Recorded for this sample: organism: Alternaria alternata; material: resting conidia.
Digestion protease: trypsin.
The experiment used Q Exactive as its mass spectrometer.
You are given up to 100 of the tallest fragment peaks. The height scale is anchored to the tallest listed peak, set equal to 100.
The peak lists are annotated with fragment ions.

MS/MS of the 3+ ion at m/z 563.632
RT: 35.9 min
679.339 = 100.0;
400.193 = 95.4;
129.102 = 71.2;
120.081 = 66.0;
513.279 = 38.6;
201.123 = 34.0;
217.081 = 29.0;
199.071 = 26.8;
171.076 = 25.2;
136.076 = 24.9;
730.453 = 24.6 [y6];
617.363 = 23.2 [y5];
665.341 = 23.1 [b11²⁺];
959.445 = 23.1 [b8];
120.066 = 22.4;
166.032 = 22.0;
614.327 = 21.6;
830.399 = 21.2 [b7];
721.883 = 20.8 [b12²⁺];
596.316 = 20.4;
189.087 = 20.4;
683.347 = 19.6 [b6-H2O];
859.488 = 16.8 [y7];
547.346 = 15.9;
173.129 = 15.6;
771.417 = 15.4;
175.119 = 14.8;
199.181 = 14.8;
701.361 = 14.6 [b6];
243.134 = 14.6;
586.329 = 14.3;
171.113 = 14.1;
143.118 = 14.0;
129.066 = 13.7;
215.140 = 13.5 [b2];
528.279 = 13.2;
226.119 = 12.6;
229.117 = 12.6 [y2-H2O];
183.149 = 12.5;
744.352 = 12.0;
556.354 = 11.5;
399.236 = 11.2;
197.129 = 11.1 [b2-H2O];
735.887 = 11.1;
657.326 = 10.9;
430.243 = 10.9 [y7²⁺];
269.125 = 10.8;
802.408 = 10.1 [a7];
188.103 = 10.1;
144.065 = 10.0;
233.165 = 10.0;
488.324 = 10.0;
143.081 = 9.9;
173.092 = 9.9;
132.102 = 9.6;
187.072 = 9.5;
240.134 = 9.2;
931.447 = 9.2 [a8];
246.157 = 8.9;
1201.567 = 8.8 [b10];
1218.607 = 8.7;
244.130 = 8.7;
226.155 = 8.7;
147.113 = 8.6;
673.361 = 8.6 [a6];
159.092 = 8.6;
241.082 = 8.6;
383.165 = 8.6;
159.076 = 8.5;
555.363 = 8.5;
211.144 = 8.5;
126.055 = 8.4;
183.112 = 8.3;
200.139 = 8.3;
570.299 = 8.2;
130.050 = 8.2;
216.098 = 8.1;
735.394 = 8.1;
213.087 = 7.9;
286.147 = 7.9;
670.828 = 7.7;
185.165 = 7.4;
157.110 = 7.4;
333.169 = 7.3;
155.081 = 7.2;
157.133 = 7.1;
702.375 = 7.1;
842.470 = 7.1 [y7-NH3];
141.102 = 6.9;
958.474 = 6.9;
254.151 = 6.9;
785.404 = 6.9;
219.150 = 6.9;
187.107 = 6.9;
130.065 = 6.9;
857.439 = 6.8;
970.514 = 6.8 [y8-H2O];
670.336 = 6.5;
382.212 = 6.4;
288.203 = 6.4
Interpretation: LTPELM(ox)EEIEKILD
Posterior probability: 0.60